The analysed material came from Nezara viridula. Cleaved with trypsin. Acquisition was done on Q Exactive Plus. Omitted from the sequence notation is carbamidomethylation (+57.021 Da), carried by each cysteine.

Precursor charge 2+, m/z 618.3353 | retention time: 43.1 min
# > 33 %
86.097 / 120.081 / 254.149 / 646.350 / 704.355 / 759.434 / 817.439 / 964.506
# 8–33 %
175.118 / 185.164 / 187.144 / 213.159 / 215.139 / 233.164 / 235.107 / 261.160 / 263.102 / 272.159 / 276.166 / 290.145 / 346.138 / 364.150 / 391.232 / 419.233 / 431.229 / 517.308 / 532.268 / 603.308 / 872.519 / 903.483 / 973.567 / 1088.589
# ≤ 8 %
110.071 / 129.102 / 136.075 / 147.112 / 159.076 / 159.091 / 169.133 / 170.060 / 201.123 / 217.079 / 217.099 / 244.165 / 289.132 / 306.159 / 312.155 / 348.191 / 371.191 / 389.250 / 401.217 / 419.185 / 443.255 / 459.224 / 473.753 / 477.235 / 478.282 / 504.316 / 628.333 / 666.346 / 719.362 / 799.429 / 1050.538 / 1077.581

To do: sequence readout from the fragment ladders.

Charge 2+ and m/z 618.3353 put the neutral mass of the precursor at 1234.656 Da.

y ions: C-terminus first, starting mass water plus a proton (19.018):
y1 175.118: +156.100 = R
y2 276.166: +101.048 = T
y3 389.250: +113.084 = L/I
y4 517.308: +128.058 = Q
y5 646.350: +129.042 = E
y6 759.434: +113.084 = L/I
y7 872.519: +113.085 = L/I
y8 973.567: +101.048 = T
y9 1088.589: +115.022 = D
Whole peptide (MH+) minus the last y ion: 147.07 = F

b ions, from the N-terminus, starting at a proton (1.007):
b2 263.102: +262.095 = a gap that fits D + F, or M + M (order open)
b3 364.150: +101.048 = T
b4 477.235: +113.085 = L/I
b6 719.362: +242.127 = a gap that fits E + L/I, or K + N (order open)

For the matched peptide, FDTLLEQITR, the calculated mass is 1234.656 Da. The masses do not tell L from I, so that choice is not read from the ladders.

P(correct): 99%
Explained peaks:
86.097	imm(L/I)
120.081	imm(F)
175.118	y1
187.144	internal TL-CO
215.139	internal TL
235.107	a2
263.102	b2
276.166	y2
346.138	b3-H2O
364.150	b3
371.191	internal LEQ
389.250	y3
459.224	b4-H2O
477.235	b4
478.282	y8-H2O 2+
517.308	y4
646.350	y5
719.362	b6
759.434	y6
872.519	y7
973.567	y8
1088.589	y9